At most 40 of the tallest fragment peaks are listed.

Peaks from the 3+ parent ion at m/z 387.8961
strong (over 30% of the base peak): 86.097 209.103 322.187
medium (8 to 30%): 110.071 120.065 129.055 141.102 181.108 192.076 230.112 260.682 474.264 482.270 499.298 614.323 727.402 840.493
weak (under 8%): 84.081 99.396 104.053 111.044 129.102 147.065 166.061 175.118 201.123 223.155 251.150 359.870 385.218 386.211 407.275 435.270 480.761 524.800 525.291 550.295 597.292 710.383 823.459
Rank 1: IAHLLDLRPN (near certain)
Modifications: none
Formula: C52H88N16O14
Mass error: -0.1 ppm
Explained intensity: 75%
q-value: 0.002
Order not fixed by the main ion series: A2-H3, P9-N10
Ions assigned: 230.112 [y2 +PN]; 386.211 [y3 +R]; 499.298 [y4 +L]; 614.323 [y5 +D]; 727.402 [y6 +L]; 840.493 [y7 +L]; 524.800 [y9++ +AH]; 322.187 [b3 +IAH]; 435.270 [b4 +L]; 482.270 [y4-NH3]; 597.292 [y5-NH3]; 710.383 [y6-NH3]; 823.459 [y7-NH3]; 480.761 [y8-NH3++]; 407.275 [a4]; 181.108 [internal AH-CO]; 209.103 [internal AH]; 223.155 [internal HL-CO]; 251.150 [internal HL]; 385.218 [internal DLR]; 86.097 [L/I immonium]; 110.071 [H immonium]

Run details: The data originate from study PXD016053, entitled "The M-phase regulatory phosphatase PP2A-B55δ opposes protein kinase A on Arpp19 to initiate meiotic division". The sample was prepared from Xenopus laevis. Protein digestion was performed with trypsin. Tandem mass spectra were obtained on Q Exactive Plus.